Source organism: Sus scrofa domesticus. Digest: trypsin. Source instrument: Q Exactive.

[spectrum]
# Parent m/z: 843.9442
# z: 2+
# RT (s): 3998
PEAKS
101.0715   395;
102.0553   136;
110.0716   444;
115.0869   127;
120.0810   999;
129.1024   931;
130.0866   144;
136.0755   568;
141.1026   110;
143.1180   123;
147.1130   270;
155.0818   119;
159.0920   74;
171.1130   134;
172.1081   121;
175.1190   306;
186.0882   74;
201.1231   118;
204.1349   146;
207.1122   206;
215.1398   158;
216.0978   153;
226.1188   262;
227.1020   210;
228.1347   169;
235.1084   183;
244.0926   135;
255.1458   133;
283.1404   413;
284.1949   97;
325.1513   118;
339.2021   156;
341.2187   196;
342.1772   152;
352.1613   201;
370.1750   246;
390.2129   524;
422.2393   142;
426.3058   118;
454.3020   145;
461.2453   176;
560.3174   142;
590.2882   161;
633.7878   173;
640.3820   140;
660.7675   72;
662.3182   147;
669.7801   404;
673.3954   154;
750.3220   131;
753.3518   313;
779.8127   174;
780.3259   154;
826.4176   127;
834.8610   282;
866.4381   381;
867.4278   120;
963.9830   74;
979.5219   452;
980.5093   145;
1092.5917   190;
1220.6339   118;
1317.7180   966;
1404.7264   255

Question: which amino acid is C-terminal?
Residue: arginine (R).

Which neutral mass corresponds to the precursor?
In daltons, 1685.874, from (m/z − 1.00728) × 2.

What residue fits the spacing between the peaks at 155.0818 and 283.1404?
For a gap of 128.0586, the match is glutamine (Q), with residue mass 128.0586.

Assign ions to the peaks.
175.1190 -> y1 +R, 390.2129 -> y3 +TN, 461.2453 -> y4 +A, 590.2882 -> y5 +E, 753.3518 -> y6 +Y, 866.4381 -> y7 +I, 979.5219 -> y8 +L, 1092.5917 -> y9 +L, 1317.7180 -> y11 +PQ, 155.0818 -> b2 +PG, 283.1404 -> b3 +Q, 370.1750 -> b4 +S, 352.1613 -> b4-H2O, 255.1458 -> a3, 342.1772 -> a4, 339.2021 -> internal PQL, 101.0715 -> Q immonium, 102.0553 -> E immonium, 136.0755 -> Y immonium

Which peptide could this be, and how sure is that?
* PGQSPQLLIYEATNR | 99%

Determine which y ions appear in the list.
y1, y3, y4, y5, y6, y7, y8, y9 and y11.

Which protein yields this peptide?
Ig-like domain-containing protein (A0A4X1W4H6), residues 64 to 78 (shared; other genes: 11).